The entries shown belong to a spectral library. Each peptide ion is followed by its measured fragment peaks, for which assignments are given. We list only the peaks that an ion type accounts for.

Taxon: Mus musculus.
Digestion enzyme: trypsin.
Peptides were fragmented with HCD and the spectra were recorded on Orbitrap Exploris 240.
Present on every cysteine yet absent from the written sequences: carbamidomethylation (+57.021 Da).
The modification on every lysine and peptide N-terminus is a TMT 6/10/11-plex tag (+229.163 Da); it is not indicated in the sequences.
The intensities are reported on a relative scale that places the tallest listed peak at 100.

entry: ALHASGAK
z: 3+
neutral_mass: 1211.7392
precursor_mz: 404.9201
Mass         I            ion
110.071      100          imm(H)
230.170      19           cleaved tag
276.179      32           b3^2
301.206      13           b1
311.698      4            b4^2
346.209      3            b5-H2O^2
374.719      3            b6-H2O^2
376.275      51           y1
386.296      8            a2
398.918      2            p-H2O^3
414.292      68           b2
447.314      10           y2
487.308      3            y3-NH3
504.335      24           y3
523.357      4            a3
551.352      11           b3
591.367      36           y4
644.393      2            y5-H2O
662.405      13           y5
//
Probability correct: 99%

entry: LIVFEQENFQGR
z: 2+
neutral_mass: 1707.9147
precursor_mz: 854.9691
Mass         I            ion
112.087      6            imm(R-NH3)
120.081      33           imm(F)
158.092      9            y1-NH3
175.119      29           y1
230.170      100          cleaved tag
232.140      5            y2
428.350      11           a2
456.345      51           b2
507.267      7            y4
527.418      5            a3
555.413      36           b3
604.285      7            y5-NH3
621.310      21           y5
702.481      20           b4
750.354      5            y6
831.524      21           b5
846.456      6            p-NH3^2
878.411      20           y7
959.580      11           b6
1007.455     14           y8
1088.625     10           b7
1154.522     34           y9
1202.671     9            b8
1253.591     40           y10
1366.674     44           y11
//
Probability correct: 90%

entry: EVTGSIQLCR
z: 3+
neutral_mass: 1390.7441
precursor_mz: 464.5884
Mass         I            ion
133.043      22           imm(C(cam))
158.092      10           y1-NH3
173.128      18           internal-VT-CO
175.119      60           y1
201.123      6            internal-VT
214.155      6            internal-IQ-CO
230.170      50           cleaved tag
242.150      12           internal-IQ
318.123      24           y2-NH3
331.218      7            a1
335.149      28           y2
359.213      50           b1
430.286      14           a2
448.234      54           y3
458.281      50           b2
558.282      14           y4-H2O
559.265      43           y4-NH3
559.327      27           b3
576.292      100          y4
616.350      62           b4
675.387      39           a5
685.371      53           b5-H2O
689.376      13           y5
703.382      81           b5
788.470      6            a6
816.467      5            b6
833.427      7            y7
//
Probability correct: 99%